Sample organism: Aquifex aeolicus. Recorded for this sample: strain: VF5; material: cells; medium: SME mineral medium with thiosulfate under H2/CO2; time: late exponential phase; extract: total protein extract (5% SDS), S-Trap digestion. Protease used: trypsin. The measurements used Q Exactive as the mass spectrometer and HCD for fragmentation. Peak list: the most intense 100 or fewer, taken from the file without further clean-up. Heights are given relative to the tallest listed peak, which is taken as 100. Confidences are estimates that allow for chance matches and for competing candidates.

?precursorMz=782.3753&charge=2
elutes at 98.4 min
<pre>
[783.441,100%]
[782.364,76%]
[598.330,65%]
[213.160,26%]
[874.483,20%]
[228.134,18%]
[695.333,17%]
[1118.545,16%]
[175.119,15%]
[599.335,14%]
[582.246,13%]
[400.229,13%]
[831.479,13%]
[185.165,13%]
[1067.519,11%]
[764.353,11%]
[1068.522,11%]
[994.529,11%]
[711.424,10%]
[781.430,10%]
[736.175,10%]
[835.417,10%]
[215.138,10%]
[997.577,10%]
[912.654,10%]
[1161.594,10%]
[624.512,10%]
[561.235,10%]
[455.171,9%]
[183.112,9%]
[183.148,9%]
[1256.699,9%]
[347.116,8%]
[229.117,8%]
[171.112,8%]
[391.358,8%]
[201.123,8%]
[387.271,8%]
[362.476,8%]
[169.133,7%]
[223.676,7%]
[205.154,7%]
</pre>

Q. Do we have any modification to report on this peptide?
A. Affirmative: oxidation on M4.

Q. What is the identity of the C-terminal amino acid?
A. Arginine, i.e. R.

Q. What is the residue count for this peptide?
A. Peptide length = 13 residues.

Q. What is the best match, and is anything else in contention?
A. LNAM[Oxidation]DEYIPTPQR - firm

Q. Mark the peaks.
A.
ion	m/z
y(1)	175.119
b(2)	228.134
y(3)	400.229
b(5)	561.235
y(5)	598.330
y(5) 13C	599.335
y(7)	874.483
y(9)	1118.545

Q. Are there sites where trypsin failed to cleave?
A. No site was missed.

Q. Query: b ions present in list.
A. b2 and b5.

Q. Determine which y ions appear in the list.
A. y1, y3, y5, y7 and y9.

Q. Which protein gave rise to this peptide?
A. Elongation factor Tu (tufA, O66429), residues 202 to 214.